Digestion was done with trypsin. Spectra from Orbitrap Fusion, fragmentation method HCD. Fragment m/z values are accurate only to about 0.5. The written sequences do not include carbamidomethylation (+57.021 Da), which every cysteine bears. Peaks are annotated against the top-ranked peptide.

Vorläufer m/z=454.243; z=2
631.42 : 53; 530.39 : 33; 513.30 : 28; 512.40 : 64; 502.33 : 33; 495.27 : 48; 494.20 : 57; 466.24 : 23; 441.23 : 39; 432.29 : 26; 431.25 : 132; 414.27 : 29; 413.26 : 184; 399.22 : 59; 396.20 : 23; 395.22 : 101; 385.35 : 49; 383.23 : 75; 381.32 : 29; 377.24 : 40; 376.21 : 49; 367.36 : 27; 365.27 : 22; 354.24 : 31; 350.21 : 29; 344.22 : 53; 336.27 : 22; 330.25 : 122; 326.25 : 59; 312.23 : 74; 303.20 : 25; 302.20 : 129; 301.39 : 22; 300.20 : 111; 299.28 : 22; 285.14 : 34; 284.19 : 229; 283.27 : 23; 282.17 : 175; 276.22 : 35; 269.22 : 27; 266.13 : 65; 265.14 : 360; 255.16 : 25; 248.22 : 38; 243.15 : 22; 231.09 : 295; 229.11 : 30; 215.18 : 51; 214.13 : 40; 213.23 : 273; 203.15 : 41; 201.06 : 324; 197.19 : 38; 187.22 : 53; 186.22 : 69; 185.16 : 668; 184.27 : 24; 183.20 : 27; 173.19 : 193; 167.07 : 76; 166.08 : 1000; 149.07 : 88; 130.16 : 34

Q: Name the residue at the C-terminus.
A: Methionine [M].

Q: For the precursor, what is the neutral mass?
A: Evaluating 2 × (m/z − 1.00728) gives 906.471 Da.

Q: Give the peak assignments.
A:
- y1 +M[Oxidation], 166.08
- y2 +V, 265.14
- b2 +IV, 213.23
- b3 +S, 300.20
- b4 +I, 413.26
- y1-17, 149.07
- y3-18, 376.21
- b3-18, 282.17
- b4-18, 395.22
- a2, 185.16
- b4-18 iso1, 396.20
- b4 iso1, 414.27

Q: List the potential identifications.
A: IVSITEVM[Oxidation]
Confidence in the match: secure, 98%

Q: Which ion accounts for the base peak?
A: It is y1 at m/z 166.08: the last residue (M), charge 1+.

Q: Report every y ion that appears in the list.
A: y1 and y2.

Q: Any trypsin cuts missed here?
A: It has none.